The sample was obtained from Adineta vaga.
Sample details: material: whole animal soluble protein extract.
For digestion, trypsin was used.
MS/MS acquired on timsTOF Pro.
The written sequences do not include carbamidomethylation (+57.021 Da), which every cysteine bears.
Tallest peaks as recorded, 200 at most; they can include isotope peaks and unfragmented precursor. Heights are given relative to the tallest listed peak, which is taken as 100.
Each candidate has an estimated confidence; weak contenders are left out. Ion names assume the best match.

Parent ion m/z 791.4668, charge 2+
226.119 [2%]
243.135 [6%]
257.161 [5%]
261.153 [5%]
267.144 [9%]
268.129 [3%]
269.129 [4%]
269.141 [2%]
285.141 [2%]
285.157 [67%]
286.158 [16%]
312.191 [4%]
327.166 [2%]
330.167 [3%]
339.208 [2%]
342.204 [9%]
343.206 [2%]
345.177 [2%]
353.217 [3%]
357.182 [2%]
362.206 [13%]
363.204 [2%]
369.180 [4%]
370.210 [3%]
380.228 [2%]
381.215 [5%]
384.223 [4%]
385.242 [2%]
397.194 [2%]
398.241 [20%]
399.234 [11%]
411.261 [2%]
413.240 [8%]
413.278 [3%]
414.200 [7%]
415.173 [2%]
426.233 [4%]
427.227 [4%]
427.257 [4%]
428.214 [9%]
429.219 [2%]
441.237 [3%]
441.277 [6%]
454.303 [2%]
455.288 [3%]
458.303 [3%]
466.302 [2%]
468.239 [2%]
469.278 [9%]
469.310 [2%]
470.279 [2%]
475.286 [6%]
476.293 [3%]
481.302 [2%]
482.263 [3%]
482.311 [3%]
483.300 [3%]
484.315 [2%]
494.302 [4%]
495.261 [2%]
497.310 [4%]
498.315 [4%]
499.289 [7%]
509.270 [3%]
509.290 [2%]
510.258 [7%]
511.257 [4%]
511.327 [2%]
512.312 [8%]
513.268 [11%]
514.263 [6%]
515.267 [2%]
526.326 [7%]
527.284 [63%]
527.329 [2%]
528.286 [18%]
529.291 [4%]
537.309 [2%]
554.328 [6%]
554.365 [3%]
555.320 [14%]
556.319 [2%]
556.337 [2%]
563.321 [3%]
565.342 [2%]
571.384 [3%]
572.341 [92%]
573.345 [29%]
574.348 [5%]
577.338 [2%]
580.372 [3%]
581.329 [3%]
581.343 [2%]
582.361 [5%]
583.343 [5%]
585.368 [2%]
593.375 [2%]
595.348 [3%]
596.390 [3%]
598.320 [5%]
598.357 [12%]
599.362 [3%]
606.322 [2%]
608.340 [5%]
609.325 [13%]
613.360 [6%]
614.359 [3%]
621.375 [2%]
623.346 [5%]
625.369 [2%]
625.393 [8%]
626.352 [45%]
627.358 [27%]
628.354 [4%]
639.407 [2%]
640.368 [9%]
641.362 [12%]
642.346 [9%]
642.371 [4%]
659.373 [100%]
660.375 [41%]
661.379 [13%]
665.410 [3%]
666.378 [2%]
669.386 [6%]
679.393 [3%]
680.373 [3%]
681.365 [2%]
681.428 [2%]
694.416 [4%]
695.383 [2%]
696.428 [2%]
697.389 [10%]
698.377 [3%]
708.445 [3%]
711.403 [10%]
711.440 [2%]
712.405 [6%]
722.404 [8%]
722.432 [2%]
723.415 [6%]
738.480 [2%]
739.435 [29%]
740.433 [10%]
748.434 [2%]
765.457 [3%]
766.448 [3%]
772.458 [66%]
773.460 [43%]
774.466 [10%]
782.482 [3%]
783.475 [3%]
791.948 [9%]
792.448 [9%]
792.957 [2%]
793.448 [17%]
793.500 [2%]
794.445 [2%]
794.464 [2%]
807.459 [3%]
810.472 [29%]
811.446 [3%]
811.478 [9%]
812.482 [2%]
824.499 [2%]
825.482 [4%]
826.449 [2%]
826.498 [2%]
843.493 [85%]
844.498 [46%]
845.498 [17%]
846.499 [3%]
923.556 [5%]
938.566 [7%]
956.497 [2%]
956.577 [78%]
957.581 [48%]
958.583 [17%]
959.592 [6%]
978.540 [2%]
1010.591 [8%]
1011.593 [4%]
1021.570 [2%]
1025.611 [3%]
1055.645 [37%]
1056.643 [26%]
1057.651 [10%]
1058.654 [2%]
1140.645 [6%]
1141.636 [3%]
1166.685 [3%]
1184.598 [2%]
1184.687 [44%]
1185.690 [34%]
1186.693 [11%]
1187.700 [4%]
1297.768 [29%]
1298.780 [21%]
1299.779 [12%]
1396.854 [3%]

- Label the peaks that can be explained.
  y(2) +NK at 261.153, y(3) +T at 362.206, y(4) +L at 475.286, y(5) +P at 572.341, y(6) +S at 659.373, y(7) +L at 772.458, y(8) +A at 843.493, y(9) +L at 956.577, y(10) +V at 1055.645, y(11) +E at 1184.687, y(12) +I at 1297.768, y(13) +V at 1396.854, b(3) +NAV at 285.157, b(4) +I at 398.241, b(5) +E at 527.284, b(6) +V at 626.352, b(7) +L at 739.435, b(8) +A at 810.472, b(9) +L at 923.556, b(10) +S at 1010.591, y(3)-NH3 at 345.177, y(5)-H2O at 554.328, y(5)-NH3 at 555.320, y(6)-H2O at 641.362, y(6)-NH3 at 642.346, y(8)-H2O at 825.482, y(8)-H2O++ at 413.240, y(9)-H2O at 938.566, y(11)-H2O at 1166.685, b(3)-H2O at 267.144, b(3)-NH3 at 268.129, b(4)-H2O at 380.228, b(4)-NH3 at 381.215, b(5)-H2O at 509.270, b(5)-NH3 at 510.258, b(6)-H2O at 608.340, b(6)-NH3 at 609.325, b(7)-NH3 at 722.404, b(8)-NH3 at 793.448, a(3) at 257.161, a(5) at 499.289, a(6) at 598.357, a(7) at 711.440, a(8) at 782.482, internal-IE at 243.135, internal-PLT at 312.191, internal-VIE at 342.204, internal-LALS at 385.242, internal-LSPL at 411.261, internal-PLTN at 426.233, internal-IEVL at 455.288, b(3) isotope at 286.158, internal-VIE isotope at 343.206, y(4) isotope at 476.293, b(5)-NH3 isotope at 511.257, b(5) isotope at 528.286, b(5) 2nd isotope at 529.291, y(5)-NH3 isotope at 556.319, y(5) isotope at 573.345, y(5) 2nd isotope at 574.348, a(6) isotope at 599.362, b(6) isotope at 627.358, y(6)-H2O isotope at 642.371, y(6) isotope at 660.375, y(6) 2nd isotope at 661.379, b(7) isotope at 740.433, y(7) isotope at 773.460, y(7) 2nd isotope at 774.466, b(8)-NH3 isotope at 794.445, b(8) isotope at 811.478, b(8) 2nd isotope at 812.482, y(8) isotope at 844.498, y(8) 2nd isotope at 845.498, y(8) 3rd isotope at 846.499, y(9) isotope at 957.581, y(9) 2nd isotope at 958.583, y(9) 3rd isotope at 959.592, b(10) isotope at 1011.593, y(10) isotope at 1056.643, y(10) 2nd isotope at 1057.651, y(10) 3rd isotope at 1058.654, y(11) isotope at 1185.690, y(11) 2nd isotope at 1186.693, y(11) 3rd isotope at 1187.700, y(12) isotope at 1298.780, y(12) 2nd isotope at 1299.779

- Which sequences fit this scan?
  NAVIEVLALSPLTNK
Match probability: 0.99

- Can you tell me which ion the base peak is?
  m/z 659.373 is labelled y(6), which refers to the last 6 residues (SPLTNK), charge 1+.

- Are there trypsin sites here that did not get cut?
  No site was missed.

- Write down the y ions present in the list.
  y2, y3, y4, y5, y6, y7, y8, y9, y10, y11, y12 and y13.

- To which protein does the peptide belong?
  Sphingomyelin phosphodiesterase (EDS130_LOCUS4077, A0A815EJC5, Adineta ricciae), residues 130 to 144 (not unique: other genes encoding it, 1).